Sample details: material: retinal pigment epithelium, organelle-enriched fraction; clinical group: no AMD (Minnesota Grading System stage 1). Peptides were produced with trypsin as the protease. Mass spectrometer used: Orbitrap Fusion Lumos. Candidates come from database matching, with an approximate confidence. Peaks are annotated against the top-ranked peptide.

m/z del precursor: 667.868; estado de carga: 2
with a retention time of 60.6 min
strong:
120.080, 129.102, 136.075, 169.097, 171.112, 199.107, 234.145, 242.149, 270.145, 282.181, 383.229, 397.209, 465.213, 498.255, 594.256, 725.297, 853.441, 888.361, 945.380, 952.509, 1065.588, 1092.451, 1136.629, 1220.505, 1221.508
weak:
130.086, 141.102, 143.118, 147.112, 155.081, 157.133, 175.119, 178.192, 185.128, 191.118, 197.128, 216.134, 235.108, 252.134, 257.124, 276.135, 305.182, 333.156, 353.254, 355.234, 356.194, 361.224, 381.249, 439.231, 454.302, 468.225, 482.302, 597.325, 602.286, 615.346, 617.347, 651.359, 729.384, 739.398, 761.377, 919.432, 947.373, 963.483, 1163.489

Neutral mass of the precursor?
Mass (neutral) 1333.721 Da, computed as (m/z − 1.00728) × 2.

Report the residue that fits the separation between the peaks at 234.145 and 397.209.
The observed gap, 163.064, agrees with the residue mass of tyrosine (Y), 163.063.

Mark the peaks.
y1-H2O (129.102); y1-NH3 (130.086); imm(Y) (136.075); internal-PA-CO (141.102); y1 (147.112); internal-AL-CO (157.133); internal-PA (169.097); a2 (171.112); internal-AL (185.128); b2 (199.107); y2-H2O (216.134); y2 (234.145); a3 (242.149); b3-H2O (252.134); internal-NAA (257.124); b3 (270.145); internal-PAL (282.181); a4 (355.234); internal-VNAA (356.194); internal-PALV (381.249); b4 (383.229); y3 (397.209); a5 (454.302); b5 (482.302); y4 (498.255); y5 (597.325); y12^2+ (617.347); y7 (739.398); y8 (853.441); y9 (952.509); y10 (1065.588); y11 (1136.629)

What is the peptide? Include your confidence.
TPALVNAAVTYSK [near certain]

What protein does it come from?
ATP synthase F(0) complex subunit g, mitochondrial (ATP5MG, O75964), residues 12 to 24.

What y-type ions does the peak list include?
y1, y2, y3, y4, y5, y7, y8, y9, y10, y11 and y12.

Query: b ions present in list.
b2, b3, b4 and b5.

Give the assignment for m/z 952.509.
The peak at m/z 952.509 is assigned to y9, which represents the last 9 residues (VNAAVTYSK), charge 1+.